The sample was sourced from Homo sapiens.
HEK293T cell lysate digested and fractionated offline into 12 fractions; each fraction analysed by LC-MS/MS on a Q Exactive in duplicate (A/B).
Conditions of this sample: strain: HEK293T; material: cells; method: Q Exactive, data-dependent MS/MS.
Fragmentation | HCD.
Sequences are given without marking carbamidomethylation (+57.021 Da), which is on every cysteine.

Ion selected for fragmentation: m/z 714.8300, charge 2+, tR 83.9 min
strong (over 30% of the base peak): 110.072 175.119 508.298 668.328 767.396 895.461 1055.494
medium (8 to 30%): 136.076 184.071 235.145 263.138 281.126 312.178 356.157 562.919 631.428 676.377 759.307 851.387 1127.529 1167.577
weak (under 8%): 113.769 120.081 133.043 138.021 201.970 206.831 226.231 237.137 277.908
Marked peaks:
* 175.119 = y1
* 312.178 = y2
* 508.298 = y4
* 668.328 = y5
* 767.396 = y6
* 895.461 = y7
* 1055.494 = y8
* 184.071 = b3-H2O
* 356.157 = b5-H2O
* 237.137 = int. VH
* 110.072 = imm H
* 133.043 = imm C(cam)
Rank 1: GSGTACQVCPVHR (confident)
Elemental formula: C56H93N21O19S2; Calculated mass: 1427.6398 Da; Bond coverage: 7 of 12; Precursor neutral mass: 1427.645 Da